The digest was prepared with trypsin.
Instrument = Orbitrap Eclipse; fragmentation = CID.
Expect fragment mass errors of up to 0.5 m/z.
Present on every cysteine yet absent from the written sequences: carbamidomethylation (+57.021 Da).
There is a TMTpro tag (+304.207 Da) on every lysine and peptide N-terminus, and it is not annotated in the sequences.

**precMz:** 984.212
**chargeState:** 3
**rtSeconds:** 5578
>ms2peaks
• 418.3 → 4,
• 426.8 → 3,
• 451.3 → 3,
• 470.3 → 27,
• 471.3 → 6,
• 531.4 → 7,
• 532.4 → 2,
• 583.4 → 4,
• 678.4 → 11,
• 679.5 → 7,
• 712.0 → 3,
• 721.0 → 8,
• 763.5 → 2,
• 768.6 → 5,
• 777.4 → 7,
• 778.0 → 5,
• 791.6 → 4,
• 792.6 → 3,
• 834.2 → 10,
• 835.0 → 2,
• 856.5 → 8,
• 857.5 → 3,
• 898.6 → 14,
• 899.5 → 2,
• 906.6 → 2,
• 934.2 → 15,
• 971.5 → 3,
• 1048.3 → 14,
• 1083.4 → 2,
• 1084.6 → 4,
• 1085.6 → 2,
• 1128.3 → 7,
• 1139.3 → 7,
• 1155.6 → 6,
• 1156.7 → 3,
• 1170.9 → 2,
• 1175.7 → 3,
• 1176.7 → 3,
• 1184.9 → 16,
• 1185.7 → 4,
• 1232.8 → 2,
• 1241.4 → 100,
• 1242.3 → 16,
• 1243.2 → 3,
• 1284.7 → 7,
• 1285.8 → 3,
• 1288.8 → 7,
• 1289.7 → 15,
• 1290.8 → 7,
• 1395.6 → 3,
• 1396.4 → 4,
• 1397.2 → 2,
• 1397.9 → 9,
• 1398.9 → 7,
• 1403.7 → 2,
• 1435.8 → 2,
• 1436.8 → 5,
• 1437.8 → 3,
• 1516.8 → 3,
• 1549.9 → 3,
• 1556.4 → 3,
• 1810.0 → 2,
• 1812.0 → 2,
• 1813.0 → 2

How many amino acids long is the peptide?
It contains 22 residues.

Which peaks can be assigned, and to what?
  470.3 y_4
  583.4 y_5
  856.5 y_7
  971.5 y_8
  1084.6 y_9
  1155.6 y_10
  1284.7 y_11
  1397.9 y_12
  426.8 b_2++
  721.0 b_9++
  834.2 b_11++
  898.6 b_12++
  934.2 b_13++
  1048.3 b_15++
  1128.3 b_16++
  1184.9 b_17++
  1241.4 b_18++
  1289.7 b_19++
  678.4 y_6-H2O
  1175.7 b_17-H2O++
  471.3 y_4 13C
  857.5 y_7 13C
  1085.6 y_9 13C
  1156.7 y_10 13C
  1285.8 y_11 13C
  1398.9 y_12 13C

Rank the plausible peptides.
KDGNASGTTLLEALDCILPPTR
Confidence in the match: 99%

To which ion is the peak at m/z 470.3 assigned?
Ion y_4 is the peak at m/z 470.3: the last 4 residues (PPTR), charge 1+.

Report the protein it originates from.
Elongation factor 1-alpha 1 (EEF1A1, P68104), residues 219 to 240 (shared; other genes: 1).

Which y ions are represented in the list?
y4, y5, y7, y8, y9, y10, y11 and y12.